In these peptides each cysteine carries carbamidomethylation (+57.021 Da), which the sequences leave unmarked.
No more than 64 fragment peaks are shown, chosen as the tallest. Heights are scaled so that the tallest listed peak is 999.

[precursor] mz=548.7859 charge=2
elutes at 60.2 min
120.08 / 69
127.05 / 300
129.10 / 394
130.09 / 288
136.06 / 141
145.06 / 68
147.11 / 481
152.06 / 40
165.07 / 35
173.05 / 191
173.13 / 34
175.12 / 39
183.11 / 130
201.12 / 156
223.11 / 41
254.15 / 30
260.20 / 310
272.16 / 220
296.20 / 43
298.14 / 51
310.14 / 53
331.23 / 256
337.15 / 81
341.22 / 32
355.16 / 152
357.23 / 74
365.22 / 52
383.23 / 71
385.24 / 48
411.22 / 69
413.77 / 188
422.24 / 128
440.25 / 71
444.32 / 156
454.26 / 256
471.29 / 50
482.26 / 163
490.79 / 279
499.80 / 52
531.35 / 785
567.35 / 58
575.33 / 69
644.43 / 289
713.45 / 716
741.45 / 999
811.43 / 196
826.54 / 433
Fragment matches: y5 (531.35), y7-H3PO4 (713.45), y1 (147.11), y8-H3PO4 (826.54), y1-H2O (129.10), y2 (260.20), y6 (644.43), y1-NH3 (130.09), y3 (331.23), internal SLA (272.16), y7 (811.43), b2 (173.05), y8-H3PO4(2+) (413.77), internal LS (201.12), y4 (444.32), b4-H3PO4 (355.16), internal LS-H2O (183.11), y7-H3PO4(2+) (357.23), a2 (145.06), p-H3PO4(2+) (499.80), y9-H3PO4(2+) (471.29), internal LSLA (385.24), internal LS-CO (173.13), internal SLA-H2O (254.15)
Rank 1: GDLS[+79.9663]LSLALK (prob. 99%)
PTMs: phosphorylation on S4 | Formula: C45H82N11O18P | Monoisotopic mass: 1095.5577 Da | Precursor mass error: -0.4 ppm | Intensity explained: 64% | Protein match: Linker for activation of T-cells family member 2 (LAT2, Q9GZY6) | Residues: 162-171 | Organism: Homo sapiens | Neutral mass: 1095.557 Da | Residues the ladder does not order: G1-D2

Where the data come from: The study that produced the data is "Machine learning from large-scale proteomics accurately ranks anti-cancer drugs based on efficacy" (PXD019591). The origin of the sample is Homo sapiens. Sample details: material: cancer cell line. The sample was digested using trypsin. Spectra from Q Exactive Plus.